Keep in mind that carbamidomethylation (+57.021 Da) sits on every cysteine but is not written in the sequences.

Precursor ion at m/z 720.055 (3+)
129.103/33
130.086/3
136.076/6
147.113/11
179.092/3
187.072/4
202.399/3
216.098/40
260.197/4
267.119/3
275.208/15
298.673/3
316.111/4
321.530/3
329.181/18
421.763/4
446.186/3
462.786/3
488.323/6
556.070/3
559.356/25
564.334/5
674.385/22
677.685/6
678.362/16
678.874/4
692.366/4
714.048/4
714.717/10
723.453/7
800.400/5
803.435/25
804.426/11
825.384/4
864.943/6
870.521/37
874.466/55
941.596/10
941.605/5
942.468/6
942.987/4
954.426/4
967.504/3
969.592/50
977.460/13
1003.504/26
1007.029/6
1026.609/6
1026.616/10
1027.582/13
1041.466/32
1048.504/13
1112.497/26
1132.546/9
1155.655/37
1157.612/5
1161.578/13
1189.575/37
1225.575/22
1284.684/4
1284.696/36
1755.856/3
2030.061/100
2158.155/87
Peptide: KPLRVEFVGEEAEDAGGVKK
Certainty: secure, 99%
Modified residues: none
Calculated mass: 2157.1430 Da
Cleavages seen: 13 of 19
Observed mass: 2157.143 Da
Order taken from the database: P2-E6, G16-V18
Fragment annotation:
mz,ion
129.103,y1-H2O
130.086,y1-NH3
147.113,y1
187.072,int GE
275.208,y2
329.181,y7-NH3(2+)
488.323,y5
559.356,y6
674.385,y7
714.048,prec-H2O(3+)
723.453,b6
800.400,b14(2+)
803.435,y8
870.521,b7
874.466,y9
941.596,a8
942.468,b18(2+)
969.592,b8
1003.504,y10
1007.029,y19-NH3(2+)
1026.609,b9
1132.546,y11
1155.655,b10
1189.575,y12
1284.696,b11
2030.061,y19
2158.155,prec

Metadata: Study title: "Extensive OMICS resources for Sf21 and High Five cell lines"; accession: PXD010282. Species in the dataset: Spodoptera frugiperda and Trichoplusia ni. The sample: strain: High Five; material: cells; extract: tryptic peptides, high pH reversed-phase prefractionated; method: MaxQuant Andromeda peak list, HCD FTMS. Proteins were digested with trypsin. The software merged each recognised isotope cluster into one peak at charge 1.